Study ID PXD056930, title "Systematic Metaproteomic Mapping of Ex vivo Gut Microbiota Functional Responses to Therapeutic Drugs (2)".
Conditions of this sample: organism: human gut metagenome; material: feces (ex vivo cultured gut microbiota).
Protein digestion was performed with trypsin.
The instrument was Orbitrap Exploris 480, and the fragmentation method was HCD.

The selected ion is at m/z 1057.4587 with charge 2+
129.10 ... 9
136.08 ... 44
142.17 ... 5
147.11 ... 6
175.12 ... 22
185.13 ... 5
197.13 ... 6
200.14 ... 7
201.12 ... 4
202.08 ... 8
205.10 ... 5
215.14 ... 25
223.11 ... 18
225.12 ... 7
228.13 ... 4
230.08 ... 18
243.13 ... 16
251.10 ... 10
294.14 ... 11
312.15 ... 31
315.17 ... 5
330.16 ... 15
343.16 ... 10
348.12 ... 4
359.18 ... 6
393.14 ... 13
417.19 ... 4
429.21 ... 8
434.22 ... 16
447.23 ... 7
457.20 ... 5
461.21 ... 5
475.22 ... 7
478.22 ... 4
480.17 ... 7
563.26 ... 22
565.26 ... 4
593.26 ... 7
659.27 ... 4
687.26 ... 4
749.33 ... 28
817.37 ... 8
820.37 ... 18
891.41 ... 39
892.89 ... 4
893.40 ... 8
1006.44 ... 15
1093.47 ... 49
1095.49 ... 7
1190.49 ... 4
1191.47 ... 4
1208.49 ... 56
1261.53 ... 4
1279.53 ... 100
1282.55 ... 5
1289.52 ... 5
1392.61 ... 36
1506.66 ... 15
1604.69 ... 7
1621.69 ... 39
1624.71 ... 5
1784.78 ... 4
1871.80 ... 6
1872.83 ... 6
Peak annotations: y1 = 175.12, y3 = 434.22, y4 = 563.26, y5 = 749.33, y6 = 820.37, y7 = 891.41, y8 = 1006.44, y9 = 1093.47, y10 = 1208.49, y11 = 1279.53, y12 = 1392.61, y13 = 1506.66, y14 = 1621.69, y15^2 = 892.89, y16 = 1871.80, b2 = 243.13, b3 = 330.16, y3-NH3 = 417.19, y10-H2O = 1190.49, y10-NH3 = 1191.47, y11-H2O = 1261.53, b2-H2O = 225.12, b3-H2O = 312.15, b4-H2O = 475.22, b7-H2O = 817.37, a2 = 215.14, internal-IA = 185.13, internal-NI-CO = 200.14, internal-LS = 201.12, internal-N[+0.9840]N-CO = 202.08, internal-SY-CO = 223.11, internal-NI = 228.13, internal-N[+0.9840]N = 230.08, internal-SY = 251.10, internal-N[+0.9840]NI = 343.16, internal-YN[+0.9840]N = 393.14, internal-SYN[+0.9840]N = 480.17, imm. Y = 136.08
Best match: ELSYN[+0.9840]NIADSDAAWEC[+57.0215]VR
Posterior probability: 98%
Mods: deamidation on N5 and carbamidomethylation on C16 | Molecular formula: C89H132N24O34S | Monoisotopic mass: 2112.9058 Da | Matched intensity: 83% | Bonds covered: 15 of 17 | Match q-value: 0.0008